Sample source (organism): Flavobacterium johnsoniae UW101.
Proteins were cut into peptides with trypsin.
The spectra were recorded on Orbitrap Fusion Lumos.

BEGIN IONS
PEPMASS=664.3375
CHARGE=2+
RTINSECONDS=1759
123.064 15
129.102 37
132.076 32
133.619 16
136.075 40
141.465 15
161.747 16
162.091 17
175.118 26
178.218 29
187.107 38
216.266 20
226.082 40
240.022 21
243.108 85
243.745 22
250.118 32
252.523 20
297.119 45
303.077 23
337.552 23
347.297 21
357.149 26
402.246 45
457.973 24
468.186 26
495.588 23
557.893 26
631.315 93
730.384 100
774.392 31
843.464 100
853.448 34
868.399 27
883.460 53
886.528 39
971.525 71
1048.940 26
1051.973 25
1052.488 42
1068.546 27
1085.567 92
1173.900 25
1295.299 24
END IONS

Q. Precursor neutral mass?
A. Evaluating 2 × (m/z − 1.00728) gives 1326.660 Da.

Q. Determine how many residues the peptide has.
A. 11 residues long.

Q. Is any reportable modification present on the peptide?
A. None.

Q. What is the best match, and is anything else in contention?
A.
1. NQNQLVNDLNR: 0.99

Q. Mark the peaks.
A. {"175.118": "y1", "226.082": "b2-NH3", "243.108": "b2", "357.149": "b3", "402.246": "y3", "468.186": "b4-NH3", "631.315": "y5", "730.384": "y6", "843.464": "y7", "971.525": "y8", "1068.546": "y9-NH3", "1085.567": "y9"}

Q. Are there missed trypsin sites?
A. None present.

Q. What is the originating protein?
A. GspJ-like type II secretion system protein (Fjoh_0613, A5FMC7), residues 50 to 60.